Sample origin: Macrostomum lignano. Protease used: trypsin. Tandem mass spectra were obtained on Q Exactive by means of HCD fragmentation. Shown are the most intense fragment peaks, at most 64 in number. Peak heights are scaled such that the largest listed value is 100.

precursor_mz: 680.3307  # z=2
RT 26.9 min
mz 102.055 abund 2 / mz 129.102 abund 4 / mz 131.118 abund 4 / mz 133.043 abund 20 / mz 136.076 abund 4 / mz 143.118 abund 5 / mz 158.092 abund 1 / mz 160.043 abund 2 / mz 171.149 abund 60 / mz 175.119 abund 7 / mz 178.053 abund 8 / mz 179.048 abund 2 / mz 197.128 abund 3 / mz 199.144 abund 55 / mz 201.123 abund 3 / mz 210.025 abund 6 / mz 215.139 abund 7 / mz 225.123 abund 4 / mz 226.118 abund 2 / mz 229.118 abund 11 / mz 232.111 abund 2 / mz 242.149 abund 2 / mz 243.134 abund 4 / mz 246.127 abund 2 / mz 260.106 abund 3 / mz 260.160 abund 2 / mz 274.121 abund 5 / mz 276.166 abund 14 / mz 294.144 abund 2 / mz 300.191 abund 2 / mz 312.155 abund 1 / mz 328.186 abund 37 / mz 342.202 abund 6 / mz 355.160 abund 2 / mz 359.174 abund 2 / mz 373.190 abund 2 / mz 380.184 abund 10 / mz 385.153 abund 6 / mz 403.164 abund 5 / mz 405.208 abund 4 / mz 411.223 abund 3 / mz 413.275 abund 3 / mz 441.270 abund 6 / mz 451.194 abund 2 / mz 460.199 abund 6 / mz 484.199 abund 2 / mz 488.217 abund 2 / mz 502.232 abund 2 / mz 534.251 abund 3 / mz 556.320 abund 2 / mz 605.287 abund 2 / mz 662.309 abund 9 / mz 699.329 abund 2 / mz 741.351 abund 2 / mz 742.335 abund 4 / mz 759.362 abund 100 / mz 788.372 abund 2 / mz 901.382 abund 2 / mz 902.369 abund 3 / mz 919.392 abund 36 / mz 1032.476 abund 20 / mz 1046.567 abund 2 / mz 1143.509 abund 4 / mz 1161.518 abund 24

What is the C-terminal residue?
Arginine (R)

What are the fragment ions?
175.119 is y1 +R | 276.166 is y2 +T | 405.208 is y3 +E | 534.251 is y4 +E | 605.287 is y5 +A | 662.309 is y6 +G | 759.362 is y7 +P | 380.184 is y7++ | 919.392 is y8 +C(cam) | 460.199 is y8++ | 1032.476 is y9 +L | 1161.518 is y10 +E | 199.144 is b2 +VV | 328.186 is b3 +E | 441.270 is b4 +L | 158.092 is y1-NH3 | 741.351 is y7-H2O | 742.335 is y7-NH3 | 901.382 is y8-H2O | 902.369 is y8-NH3 | 451.194 is y8-H2O++ | 1143.509 is y10-H2O | 171.149 is a2 | 300.191 is a3 | 413.275 is a4 | 201.123 is internal VE-CO | 215.139 is internal EL-CO | 225.123 is internal EL-H2O | 226.118 is internal PGA | 229.118 is internal VE | 243.134 is internal EL | 246.127 is internal LC(cam)-CO | 274.121 is internal LC(cam) | 342.202 is internal VEL | 355.160 is internal PGAE | 385.153 is internal ELC(cam)-H2O | 403.164 is internal ELC(cam) | 484.199 is internal PGAEE | 502.232 is internal VELC(cam) | 102.055 is immonium E | 133.043 is immonium C(cam)

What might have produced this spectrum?
VVELC(cam)PGAEETR
Reliability: 99%
Next best: n/a

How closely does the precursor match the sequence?
The calculated m/z comes out at 680.3323, for an error of -2.3 ppm.